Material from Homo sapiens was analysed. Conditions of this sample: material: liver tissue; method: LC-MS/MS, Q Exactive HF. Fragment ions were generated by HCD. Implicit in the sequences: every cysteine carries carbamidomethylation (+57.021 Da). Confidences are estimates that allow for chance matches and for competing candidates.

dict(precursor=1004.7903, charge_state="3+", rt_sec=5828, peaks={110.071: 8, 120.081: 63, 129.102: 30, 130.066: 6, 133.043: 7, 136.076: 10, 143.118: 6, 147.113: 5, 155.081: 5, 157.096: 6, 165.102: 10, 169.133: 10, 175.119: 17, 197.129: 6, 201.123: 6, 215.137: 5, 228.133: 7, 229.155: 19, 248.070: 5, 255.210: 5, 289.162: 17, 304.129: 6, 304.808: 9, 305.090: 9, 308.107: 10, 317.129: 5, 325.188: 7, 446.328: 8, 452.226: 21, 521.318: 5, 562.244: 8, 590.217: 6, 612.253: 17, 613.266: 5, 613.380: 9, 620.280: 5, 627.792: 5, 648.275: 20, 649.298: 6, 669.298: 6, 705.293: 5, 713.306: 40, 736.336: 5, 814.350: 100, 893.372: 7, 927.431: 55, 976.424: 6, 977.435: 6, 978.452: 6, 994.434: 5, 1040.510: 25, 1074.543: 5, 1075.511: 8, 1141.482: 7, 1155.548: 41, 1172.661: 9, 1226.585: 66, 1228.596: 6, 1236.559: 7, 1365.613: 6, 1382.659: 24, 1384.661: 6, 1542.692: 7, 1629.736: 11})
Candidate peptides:
1. FCSGPVSSATFLESCGVADLITTCYGGR	confident
Mods: only the fixed ones; Formula: C128H198N34O44S3; Mass error: +0.9 ppm; Explained intensity: 77%; Species: Homo sapiens; Measured neutral mass: 3011.349 Da; Order not shown by the fragments: F1-C2, S3-V6, S7-A9, L12-E13, G16-V17
Annotated peaks: 120.081 -> imm. F, 129.102 -> int(GV-CO), 133.043 -> imm. C(cam), 136.076 -> imm. Y, 155.081 -> int(GP), 157.096 -> int(GV), 169.133 -> int(PV-CO), 175.119 -> y1, 197.129 -> int(PV), 215.137 -> int(IT), 228.133 -> int(GVA), 248.070 -> int(CS), 289.162 -> y3, 305.090 -> int(CSG), 308.107 -> b2, 317.129 -> int(CGV), 452.226 -> y4, 612.253 -> y5, 648.275 -> b6, 713.306 -> y6, 814.350 -> y7, 893.372 -> b9, 927.431 -> y8, 976.424 -> b10-H2O, 977.435 -> b10-H2O iso1, 994.434 -> b10, 1040.510 -> y9, 1141.482 -> b11, 1155.548 -> y10, 1226.585 -> y11, 1236.559 -> b12-H2O, 1365.613 -> b13-H2O, 1382.659 -> y13, 1542.692 -> y14, 1629.736 -> y15